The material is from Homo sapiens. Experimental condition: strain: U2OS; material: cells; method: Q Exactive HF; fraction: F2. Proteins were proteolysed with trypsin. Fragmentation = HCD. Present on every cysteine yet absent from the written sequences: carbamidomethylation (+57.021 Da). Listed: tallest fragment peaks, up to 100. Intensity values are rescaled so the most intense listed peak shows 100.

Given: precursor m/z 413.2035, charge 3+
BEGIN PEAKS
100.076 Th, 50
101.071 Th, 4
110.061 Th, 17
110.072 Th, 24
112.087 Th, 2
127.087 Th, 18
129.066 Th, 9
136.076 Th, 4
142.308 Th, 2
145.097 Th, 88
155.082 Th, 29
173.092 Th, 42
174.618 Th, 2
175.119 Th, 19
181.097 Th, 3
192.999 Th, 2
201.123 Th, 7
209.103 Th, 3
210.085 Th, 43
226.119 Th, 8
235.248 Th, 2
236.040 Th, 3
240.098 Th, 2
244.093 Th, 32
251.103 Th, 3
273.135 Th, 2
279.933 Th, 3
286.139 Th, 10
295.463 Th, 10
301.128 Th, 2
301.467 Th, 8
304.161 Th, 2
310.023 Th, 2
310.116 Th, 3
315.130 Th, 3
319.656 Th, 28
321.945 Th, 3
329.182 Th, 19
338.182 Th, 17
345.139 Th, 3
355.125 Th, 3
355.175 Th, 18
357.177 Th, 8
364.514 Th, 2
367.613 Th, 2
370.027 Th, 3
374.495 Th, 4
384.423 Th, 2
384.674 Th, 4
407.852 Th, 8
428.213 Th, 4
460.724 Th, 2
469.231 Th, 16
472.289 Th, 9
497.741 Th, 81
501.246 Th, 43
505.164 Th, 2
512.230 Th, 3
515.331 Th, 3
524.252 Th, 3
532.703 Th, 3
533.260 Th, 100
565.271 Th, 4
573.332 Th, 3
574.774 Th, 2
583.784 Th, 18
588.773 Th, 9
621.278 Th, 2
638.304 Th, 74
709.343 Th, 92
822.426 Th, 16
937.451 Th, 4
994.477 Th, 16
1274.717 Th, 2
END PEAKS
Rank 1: ATAGDIAHYYR [very high]
Calculated mass: 1236.5887 Da | Bond coverage: 10 of 10 | Protein match: Oxidative stress-induced growth inhibitor 1 (OSGIN1, Q9UJX0) | Location: 170-180 | Organism: Homo sapiens | Residues the ladder does not order: none
Identified fragments:
101.071 → internal-AG-CO
110.072 → imm. H
112.087 → imm. R-NH3
129.066 → internal-AG
136.076 → imm. Y
145.097 → a2
155.082 → b2-H2O
173.092 → b2
175.119 → y1
209.103 → internal-AH
226.119 → b3-H2O
244.093 → internal-AGD
273.135 → internal-HY-CO
286.139 → internal-GDI
301.128 → internal-HY
319.656 → y4^2+
338.182 → y2
345.139 → internal-TAGD
355.175 → y5^2+
357.177 → internal-AGDI
469.231 → y7^2+
497.741 → y8^2+
501.246 → y3
524.252 → y9-H2O^2+
533.260 → y9^2+
574.774 → y10-H2O^2+
583.784 → y10^2+
621.278 → y4-NH3
638.304 → y4
709.343 → y5
822.426 → y6
937.451 → y7
994.477 → y8